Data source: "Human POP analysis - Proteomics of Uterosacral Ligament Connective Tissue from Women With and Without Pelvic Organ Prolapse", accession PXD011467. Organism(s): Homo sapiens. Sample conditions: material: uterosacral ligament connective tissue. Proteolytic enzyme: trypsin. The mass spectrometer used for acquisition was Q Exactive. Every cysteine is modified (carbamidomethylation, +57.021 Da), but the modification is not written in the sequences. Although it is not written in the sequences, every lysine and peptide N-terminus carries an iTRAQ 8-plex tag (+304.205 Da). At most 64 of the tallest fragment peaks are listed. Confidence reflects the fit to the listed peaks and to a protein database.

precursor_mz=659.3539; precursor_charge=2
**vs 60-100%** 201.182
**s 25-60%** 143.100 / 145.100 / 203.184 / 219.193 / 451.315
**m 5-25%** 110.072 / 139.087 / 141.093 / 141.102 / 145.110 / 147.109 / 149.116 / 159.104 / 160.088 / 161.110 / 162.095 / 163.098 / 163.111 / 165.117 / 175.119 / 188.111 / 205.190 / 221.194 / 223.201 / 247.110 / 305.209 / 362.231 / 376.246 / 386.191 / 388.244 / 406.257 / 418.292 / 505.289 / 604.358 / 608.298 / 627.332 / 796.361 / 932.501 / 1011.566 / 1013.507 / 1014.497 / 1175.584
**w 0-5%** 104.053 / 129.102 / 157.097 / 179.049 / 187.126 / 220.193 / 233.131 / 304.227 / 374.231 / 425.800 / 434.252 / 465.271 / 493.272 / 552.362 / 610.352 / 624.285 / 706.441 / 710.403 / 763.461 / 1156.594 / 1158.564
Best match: GMDMGAK, probability 90%
Mods: only the fixed ones; Precursor error: -8.3 ppm; Explained intensity: 11%; Protein: Prolow-density lipoprotein receptor-related protein 1 (LRP1, Q07954); Position in protein: 540-546
Identified fragments: M immonium at 104.053, whole tag at 305.209, b1 at 362.231, y1 at 451.315, b2 at 493.272, b3 at 608.298, b5 at 796.361